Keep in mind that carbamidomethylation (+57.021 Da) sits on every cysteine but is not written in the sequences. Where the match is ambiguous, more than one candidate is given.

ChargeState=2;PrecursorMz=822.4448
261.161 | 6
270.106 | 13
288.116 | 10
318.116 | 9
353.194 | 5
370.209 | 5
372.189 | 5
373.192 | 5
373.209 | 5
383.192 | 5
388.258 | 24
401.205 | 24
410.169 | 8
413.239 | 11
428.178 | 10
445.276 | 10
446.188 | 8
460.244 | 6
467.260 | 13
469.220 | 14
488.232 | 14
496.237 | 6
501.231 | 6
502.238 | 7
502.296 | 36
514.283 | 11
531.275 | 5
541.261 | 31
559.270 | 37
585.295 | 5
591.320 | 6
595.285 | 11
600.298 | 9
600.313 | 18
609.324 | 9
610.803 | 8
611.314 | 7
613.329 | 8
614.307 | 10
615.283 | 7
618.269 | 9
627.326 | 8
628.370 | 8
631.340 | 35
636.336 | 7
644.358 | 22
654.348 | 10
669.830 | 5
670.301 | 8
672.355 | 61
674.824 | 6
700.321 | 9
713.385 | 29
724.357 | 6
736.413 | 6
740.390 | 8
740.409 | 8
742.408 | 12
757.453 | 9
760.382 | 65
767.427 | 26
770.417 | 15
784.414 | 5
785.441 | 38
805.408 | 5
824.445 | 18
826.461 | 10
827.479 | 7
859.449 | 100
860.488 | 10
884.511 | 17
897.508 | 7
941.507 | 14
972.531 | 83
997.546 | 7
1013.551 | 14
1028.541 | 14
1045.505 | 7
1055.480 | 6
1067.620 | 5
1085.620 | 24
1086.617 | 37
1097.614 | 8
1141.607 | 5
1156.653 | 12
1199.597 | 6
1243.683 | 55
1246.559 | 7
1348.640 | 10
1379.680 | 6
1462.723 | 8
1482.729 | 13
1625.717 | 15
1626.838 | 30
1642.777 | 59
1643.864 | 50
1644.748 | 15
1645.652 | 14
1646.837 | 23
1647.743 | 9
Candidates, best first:
* ASEISALIVEEGGKIQ: confident
Theoretical neutral mass: 1642.8778 Da | Intensity explained: 51% | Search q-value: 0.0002 | Measured neutral mass: 1642.875 Da | Cleavage: one end was not made by the enzyme | Order not shown by the fragments: A1-E3, K14-Q16
Peak annotations:
ion	m/z
y3	388.258
y4	445.276
y5	502.296
y6	631.340
y7	760.382
y8	859.449
y9	972.531
y10	1085.620
y11	1156.653
y12	1243.683
b3	288.116
b4	401.205
b5	488.232
b6	559.270
b7	672.355
b8	785.441
b9	884.511
b10	1013.551
b12	1199.597
y6-H2O	613.329
y6-NH3	614.307
y10-H2O	1067.620
b3-H2O	270.106
b4-H2O	383.192
b6-H2O	541.261
b7-H2O	654.348
b8-H2O	767.427
b15-H2O 2+	740.409
a4	373.209
a6	531.275
a7	644.358
int(EGGK)	372.189

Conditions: The study covers Saccharomyces cerevisiae and Escherichia coli str. K-12 substr. W3110. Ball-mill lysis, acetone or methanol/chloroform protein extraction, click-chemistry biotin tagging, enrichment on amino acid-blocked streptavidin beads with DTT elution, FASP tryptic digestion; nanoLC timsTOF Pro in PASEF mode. Sample details: extract: newly synthesised protein eluate (amino acid-blocked streptavidin beads). Digested with trypsin. Measurements were performed with Bruker Daltonics timsTOF series as the instrument.